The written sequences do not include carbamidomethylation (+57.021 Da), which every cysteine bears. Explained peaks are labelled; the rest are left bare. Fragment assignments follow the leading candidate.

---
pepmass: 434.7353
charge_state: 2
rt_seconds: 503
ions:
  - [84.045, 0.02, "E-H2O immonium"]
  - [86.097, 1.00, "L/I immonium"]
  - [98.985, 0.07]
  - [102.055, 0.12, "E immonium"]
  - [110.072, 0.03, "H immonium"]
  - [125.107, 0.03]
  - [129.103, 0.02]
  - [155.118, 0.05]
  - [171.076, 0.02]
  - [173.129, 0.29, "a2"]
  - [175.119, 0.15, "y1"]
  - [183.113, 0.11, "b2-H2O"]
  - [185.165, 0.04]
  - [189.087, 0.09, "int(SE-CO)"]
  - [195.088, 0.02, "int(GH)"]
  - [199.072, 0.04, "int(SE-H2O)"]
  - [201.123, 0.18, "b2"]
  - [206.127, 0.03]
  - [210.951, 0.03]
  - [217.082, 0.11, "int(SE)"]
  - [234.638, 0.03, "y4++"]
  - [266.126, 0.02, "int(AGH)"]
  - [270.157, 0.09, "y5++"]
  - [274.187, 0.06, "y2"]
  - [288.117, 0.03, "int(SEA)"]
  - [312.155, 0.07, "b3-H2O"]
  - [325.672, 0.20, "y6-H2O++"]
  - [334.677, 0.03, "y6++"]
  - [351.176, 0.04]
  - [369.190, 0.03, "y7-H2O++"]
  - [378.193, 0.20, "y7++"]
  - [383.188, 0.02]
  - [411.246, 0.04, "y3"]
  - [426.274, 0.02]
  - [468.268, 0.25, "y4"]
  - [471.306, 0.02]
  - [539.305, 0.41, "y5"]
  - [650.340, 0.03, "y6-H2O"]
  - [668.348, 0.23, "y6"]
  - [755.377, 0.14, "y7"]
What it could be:
1) LSEAGHVR (secure)
Molecular formula: C36H61N13O12
Calculated mass: 867.4563 Da
Protein match: Oxidoreductase (FRAAL3434, Q0RK80)
Position in protein: 305-312
Residues whose order the peaks leave open: none

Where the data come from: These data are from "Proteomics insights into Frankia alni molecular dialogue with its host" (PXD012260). Taxonomy: Frankia alni ACN14a. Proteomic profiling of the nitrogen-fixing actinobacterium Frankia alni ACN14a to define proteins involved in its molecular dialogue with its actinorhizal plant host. Sample details: strain: ACN14a. Protein cleavage by trypsin. Instrument = Q Exactive.